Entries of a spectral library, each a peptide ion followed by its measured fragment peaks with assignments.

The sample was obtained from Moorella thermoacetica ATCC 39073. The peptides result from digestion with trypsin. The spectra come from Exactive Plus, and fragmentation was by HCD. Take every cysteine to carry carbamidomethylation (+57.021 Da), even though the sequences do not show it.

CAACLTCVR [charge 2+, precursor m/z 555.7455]
84.0814 (3) 86.0970 (6)[immonium L/I] 89.0716 (4) 89.8216 (2) 97.3450 (2) 97.7081 (2) 97.7152 (3) 110.0714 (3) 112.0871 (2)[immonium R-17] 113.0712 (14)
115.0868 (3)[int. AA-28] 116.0165 (4) 129.1025 (4) 133.0430 (35)[a1] 136.0757 (10) 141.0657 (24) 143.0813 (1)[int. AA] 144.0112 (2) 158.0921 (3)[y1-17] 159.0583 (6)
161.0379 (4) 175.1189 (23)[y1] 186.0697 (6) 187.0535 (16) 201.0870 (1) 204.0799 (100)[a2] 207.1130 (5) 212.1029 (2) 214.0641 (3)[b2-18] 215.0478 (7)
232.0748 (68)[b2] 232.1119 (1) 235.1078 (5) 246.1264 (5)[int. CL-28] 254.1494 (1) 257.1613 (2)[y2-17] 258.0895 (1) 274.1217 (3)[int. CL] 274.1868 (6)[y2] 285.1015 (2)[b3-18]
286.0844 (6) 303.1115 (53)[b3] 320.1377 (4) 345.1592 (1)[int. ACL] 355.1060 (2) 357.1586 (2)[int. CLT-18] 372.1339 (4) 375.1683 (3)[int. CLT] 395.6873 (3)[y6-18^2] 404.6932 (3)[y6^2]
417.1881 (4)[y3-17] 434.2173 (11)[y3] 435.1465 (2)[a4] 446.1151 (1) 463.1430 (4)[b4] 518.2371 (3)[y4-17] 535.2648 (42)[y4] 546.7420 (7)[precursor-18^2] 563.2795 (4) 648.2370 (1)
648.3488 (43)[y5] 676.3594 (3) 747.4001 (3) 788.4047 (2) 791.3609 (4) 808.3786 (57)[y6] 861.4055 (2)[y7-18] 862.3905 (2)[y7-17] 876.4393 (4) 879.4158 (88)[y7]
879.5556 (1) 950.4540 (14)[y8]
P(correct): 99%

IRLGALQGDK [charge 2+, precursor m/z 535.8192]
74.0607 (5) 84.0450 (17)[immonium Q-17] 84.0814 (61)[immonium K-17] 84.0867 (2) 86.0971 (59)[immonium L/I] 88.0399 (4)[immonium D] 91.0579 (2) 97.3458 (5) 101.0714 (21)[immonium Q] 101.1077 (4)[immonium K]
102.0552 (4) 102.7203 (1) 102.7270 (2) 110.0715 (18) 113.0711 (3) 115.0868 (3) 120.0813 (5) 129.0659 (2)[int. GA] 129.1024 (100)[y1-18] 130.0864 (47)[y1-17]
133.9538 (2) 136.0757 (6) 141.1024 (1) 147.1128 (80)[y1] 149.0448 (9) 155.0813 (9) 157.0969 (2) 167.0555 (13) 173.0919 (5) 175.1197 (8)
183.0766 (5) 209.0926 (3) 213.1236 (4) 221.0843 (3) 223.0635 (5) 226.1185 (12) 239.0942 (6) 240.1341 (3) 242.1502 (6)[int. LQ] 244.1289 (7)[y2-18]
245.1133 (3)[y2-17] 253.1656 (31)[b2-17] 262.1396 (26)[y2] 270.1926 (14)[b2] 281.0513 (8) 283.1039 (3) 283.1396 (6) 284.0877 (4) 294.1812 (2) 298.7156 (8)
299.0614 (70) 301.1143 (5)[int. QGD] 301.1501 (3)[y3-18] 312.7137 (4)[b6^2] 319.1609 (51)[y3] 321.2264 (3) 344.9749 (6) 359.0282 (9) 376.7426 (3)[b7^2] 394.1698 (1)
402.2825 (3) 405.2528 (1)[b8^2] 412.1839 (3) 415.0363 (19) 429.2089 (6)[y4-18] 430.1910 (14)[y4-17] 440.2998 (4)[b4] 447.2186 (10)[y4] 470.7646 (4)[y9-17^2] 479.2765 (6)[y9^2]
483.3452 (6) 494.3075 (4)[b5-17] 503.1066 (4) 506.2958 (2) 508.2684 (2) 511.3354 (26)[b5] 518.3040 (4) 522.2632 (1) 526.8142 (13)[precursor-18^2] 527.3079 (28)[precursor-17^2]
528.3605 (1) 560.3024 (4)[y5] 596.4230 (25)[a6] 607.3928 (3)[b6-17] 624.4190 (47)[b6] 631.3377 (4)[y6] 639.3956 (2) 641.4463 (8) 688.3632 (9)[y7] 724.4826 (17)[a7]
752.4773 (38)[b7] 781.5012 (9)[a8] 801.4460 (18)[y8] 809.4996 (19)[b8] 852.5495 (5) 907.4985 (5)[b9-17] 924.5259 (53)[b9] 940.5126 (4)[y9-17] 941.5533 (5) 942.5394 (13)
P(correct): 99%

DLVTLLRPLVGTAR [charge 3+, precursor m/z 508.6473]
110.0713 (5) 111.1168 (2) 112.0870 (2)[immonium R-17] 115.0868 (2) 120.0809 (11) 128.1068 (1) 129.1019 (8) 136.0753 (4) 138.0909 (1) 141.1018 (4)
147.1121 (2) 156.1013 (2) 157.1079 (1)[y1-18] 157.1333 (1) 158.0920 (1)[y1-17] 159.0915 (2) 173.1284 (2) 175.1186 (20)[y1] 183.1129 (8) 183.1489 (2)[int. PL-28]
184.0962 (1) 185.0917 (8) 185.1642 (4)[int. LV-28] 187.1438 (9)[int. TL-28] 195.0761 (2) 197.1271 (2)[int. TL-18] 199.1799 (5)[int. LL-28] 201.1228 (94)[a2] 201.1422 (2) 211.1440 (1)[int. PL]
213.0867 (4) 213.1599 (2)[int. LV] 215.1386 (11)[int. TL] 216.0975 (1) 222.1458 (9) 225.1229 (1) 227.1031 (2) 227.1756 (2)[int. LL] 229.1173 (43)[b2] 233.1639 (1)
240.0957 (1) 243.1337 (8) 253.1648 (4) 270.1924 (1)[int. LR] 274.1848 (2) 296.1951 (2) 302.0588 (1) 308.1900 (1) 311.6040 (1) 324.1165 (1)
328.1848 (5)[b3] 339.1649 (1) 342.1309 (7) 350.1686 (2) 356.2188 (1) 357.2172 (1)[y7^2] 366.2458 (1) 372.1855 (1) 403.2254 (1) 404.2249 (5)[y4]
411.2224 (1)[b4-18] 421.9916 (2) 429.2339 (1)[b4] 435.2682 (4)[y8^2] 469.2408 (1) 478.7559 (1) 484.3190 (4) 486.2666 (2)[y5-17] 491.8092 (20)[y9^2] 502.9131 (2)
503.2961 (1)[y5] 548.3528 (23)[y10^2] 571.2849 (1) 576.8602 (7) 583.3899 (2) 589.8682 (2)[y11-18^2] 590.3591 (2)[y11-17^2] 597.2938 (2) 598.8752 (100)[y11^2] 615.3054 (9)
617.8057 (1) 626.3968 (2) 639.4007 (5)[y12-18^2] 639.9002 (6)[y12-18^2 13C] 648.4096 (69)[y12^2] 648.8145 (2) 649.0115 (1) 697.3428 (1) 709.9359 (1) 713.4289 (20)[y7]
714.3595 (7) 823.0339 (1) 827.4558 (6) 842.3092 (1) 852.4986 (4)[y8-17] 950.6068 (1) 956.4946 (2) 965.5842 (4)[y9-17] 1069.5826 (1)
P(correct): 99%

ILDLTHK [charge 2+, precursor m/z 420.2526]
60.0453 (1) 69.0707 (2) 69.8421 (1) 70.0659 (13) 72.0815 (5) 74.0607 (7)[immonium T] 84.0450 (4) 84.0814 (8)[immonium K-17] 86.0970 (100)[immonium L/I] 101.0714 (1)
102.0554 (3) 110.0715 (19)[immonium H] 112.0870 (1) 115.0868 (2) 120.0810 (5) 127.0867 (1) 129.0658 (1) 129.1024 (8)[y1-18] 130.0864 (3)[y1-17] 131.0816 (2)
136.0757 (3) 143.1176 (1) 147.1127 (4)[y1] 156.0761 (2) 157.1337 (1) 159.0766 (1) 171.1129 (1) 175.1190 (5) 199.1804 (25)[a2] 201.1235 (1)
225.0981 (1) 227.1753 (6)[b2] 239.1142 (2)[int. TH] 266.1608 (4)[y2-18] 284.1713 (8)[y2] 306.1568 (1) 363.7087 (2)[y6^2] 385.2188 (4)[y3] 431.2398 (1) 439.2307 (1)
467.2193 (2) 485.2356 (2) 498.3043 (3)[y4] 561.3090 (2) 595.3182 (2)[y5-18] 613.3296 (13)[y5] 726.4141 (6)[y6]
P(correct): 99%

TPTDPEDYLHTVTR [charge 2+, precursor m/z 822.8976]
115.0867 (2) 120.0805 (4) 127.0865 (2) 129.1021 (17) 130.0864 (2) 136.0754 (9)[immonium Y] 136.7269 (3) 136.7386 (4) 141.1023 (2) 147.1126 (4)
155.0811 (4) 157.1337 (2) 158.0922 (2)[y1-17] 169.0972 (2) 171.1124 (27)[a2] 173.1285 (3)[int. TV-28] 175.1186 (18)[y1] 181.0967 (3)[b2-18] 185.1278 (4) 185.1649 (3)
186.1236 (2) 197.1291 (2) 199.0709 (2)[int. TD-18] 199.1073 (30)[b2] 199.1805 (2) 200.1393 (2) 201.1237 (3)[int. TV] 217.0810 (4)[int. TD] 219.1151 (2) 226.1185 (3)
227.1019 (6)[int. PE] 228.1343 (2) 238.1183 (4) 240.1340 (2) 242.1501 (2) 256.1658 (2) 264.1340 (3) 272.1714 (2) 276.1671 (6)[y2] 282.1440 (6)[b3-18]
296.1235 (9)[int. PTD-18] 300.1544 (6)[b3] 314.1342 (23)[int. PTD] 342.1296 (6)[int. DPE] 353.1457 (2) 371.1571 (3) 375.2334 (5)[y3] 379.1608 (2) 385.2074 (3) 397.1699 (14)[b4-18]
415.1808 (45)[b4] 476.2820 (13)[y4] 502.7592 (2)[y8^2] 505.1892 (3)[int. PEDY] 558.2773 (3)[y9-18^2] 567.2779 (2)[y9^2] 595.3251 (2)[y5-18] 597.7962 (3) 606.8027 (6)[y10-18^2] 613.3408 (24)[y5]
615.8070 (52)[y10^2] 618.2748 (3)[int. PEDYL] 664.3289 (2) 664.8481 (5) 670.3980 (5) 673.3192 (10)[y11^2] 714.8408 (7)[y12-18^2] 723.8442 (6)[y12^2] 726.4258 (11)[y6] 728.8376 (2)
755.3343 (2)[int. PEDYLH] 756.2927 (4) 758.3833 (4) 763.3583 (4)[y13-18^2] 772.3701 (19)[y13^2] 791.4626 (3) 792.3757 (2) 800.8882 (3) 801.3751 (3) 804.8810 (2)
805.3942 (2) 813.4100 (3) 813.8915 (12)[precursor-18^2] 831.4363 (3) 882.4337 (2) 889.4863 (27)[y7] 902.4726 (2) 958.5101 (2) 1004.5161 (16)[y8] 1017.4984 (6)
1115.5459 (2)[y9-18] 1130.5734 (3) 1133.5568 (11)[y9] 1170.5537 (2) 1212.5947 (4)[y10-18] 1230.6084 (100)[y10] 1243.6508 (2) 1345.6355 (15)[y11] 1428.6687 (2)[y12-18] 1446.6852 (17)[y12]
P(correct): 99%